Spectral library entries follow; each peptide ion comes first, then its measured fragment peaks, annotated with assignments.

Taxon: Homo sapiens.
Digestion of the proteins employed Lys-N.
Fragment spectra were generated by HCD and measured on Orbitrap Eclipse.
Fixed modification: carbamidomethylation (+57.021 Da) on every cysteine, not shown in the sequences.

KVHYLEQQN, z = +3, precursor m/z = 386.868
moz 129.066; intensity 10
moz 129.102; intensity 18
moz 133.061; intensity 49; annotation y1
moz 136.076; intensity 25; annotation imm(Y)
moz 136.974; intensity 26
moz 141.103; intensity 8
moz 154.985; intensity 5
moz 181.061; intensity 10
moz 214.988; intensity 100
moz 227.066; intensity 10
moz 229.020; intensity 9
moz 230.961; intensity 34
moz 240.097; intensity 11
moz 248.971; intensity 67
moz 249.002; intensity 4
moz 249.159; intensity 8
moz 266.983; intensity 6
moz 277.154; intensity 5
moz 298.682; intensity 6
moz 301.129; intensity 11
moz 307.195; intensity 8
moz 308.974; intensity 69
moz 321.191; intensity 17; annotation b5(2+)
moz 333.495; intensity 9
moz 338.100; intensity 5
moz 346.726; intensity 8
moz 347.218; intensity 6; annotation b3-H2O
moz 348.504; intensity 8
moz 355.239; intensity 6
moz 355.713; intensity 5
moz 362.714; intensity 6
moz 365.230; intensity 19; annotation b3
moz 371.713; intensity 5
moz 376.708; intensity 27; annotation b6-H2O(2+)
moz 377.150; intensity 5
moz 378.726; intensity 10
moz 394.226; intensity 12
moz 400.194; intensity 5; annotation int VHY
moz 409.714; intensity 5
moz 418.227; intensity 17
moz 428.192; intensity 8
moz 432.223; intensity 11
moz 440.736; intensity 7; annotation b7-H2O(2+)
moz 441.228; intensity 23; annotation b7-NH3(2+)
moz 449.742; intensity 20; annotation b7(2+)
moz 458.256; intensity 8
moz 474.264; intensity 9
moz 496.746; intensity 7
moz 511.266; intensity 6; annotation b4-NH3
moz 528.292; intensity 15; annotation b4
moz 532.288; intensity 5
moz 543.254; intensity 6; annotation int HYLE
moz 581.376; intensity 9
moz 587.357; intensity 13
moz 613.380; intensity 5; annotation a5
moz 624.348; intensity 6; annotation b5-NH3
moz 639.326; intensity 4
moz 641.375; intensity 13; annotation b5
moz 645.377; intensity 19
moz 652.310; intensity 8
moz 752.408; intensity 4; annotation b6-H2O
moz 770.412; intensity 15; annotation b6
moz 787.458; intensity 4
moz 898.476; intensity 6; annotation b7
P(correct): 0.99

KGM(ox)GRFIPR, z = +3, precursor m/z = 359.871
moz 120.080; intensity 1; annotation imm(F)
moz 129.102; intensity 7
moz 139.839; intensity 1
moz 175.119; intensity 3; annotation y1
moz 187.960; intensity 3
moz 189.957; intensity 4
moz 205.928; intensity 2
moz 222.412; intensity 1
moz 229.028; intensity 3
moz 233.132; intensity 1
moz 255.144; intensity 3; annotation y2-NH3
moz 265.129; intensity 1; annotation b5-NH3(2+)
moz 265.937; intensity 2
moz 272.171; intensity 7; annotation y2
moz 323.854; intensity 9
moz 327.188; intensity 2
moz 329.862; intensity 1
moz 332.861; intensity 34
moz 333.535; intensity 3
moz 338.539; intensity 4; annotation parent-CH4SO(3+)
moz 340.190; intensity 2
moz 342.016; intensity 1
moz 348.524; intensity 2
moz 354.195; intensity 16; annotation parent-NH3(3+)
moz 373.227; intensity 11; annotation y6(2+)
moz 401.233; intensity 2
moz 414.745; intensity 7; annotation y7-CH4SO(2+)
moz 429.744; intensity 10
moz 434.251; intensity 2
moz 434.747; intensity 5
moz 435.243; intensity 2
moz 443.255; intensity 100; annotation y8-CH4SO(2+)
moz 446.745; intensity 4; annotation y7(2+)
moz 448.246; intensity 3
moz 457.252; intensity 5
moz 466.249; intensity 3
moz 467.743; intensity 2
moz 475.255; intensity 36; annotation y8(2+)
moz 532.325; intensity 5; annotation y4
moz 534.776; intensity 1
moz 586.353; intensity 2
moz 589.361; intensity 3
moz 590.376; intensity 1
moz 614.344; intensity 3
moz 728.418; intensity 3; annotation y6-NH3
moz 729.406; intensity 3
moz 771.355; intensity 1
P(correct): 0.99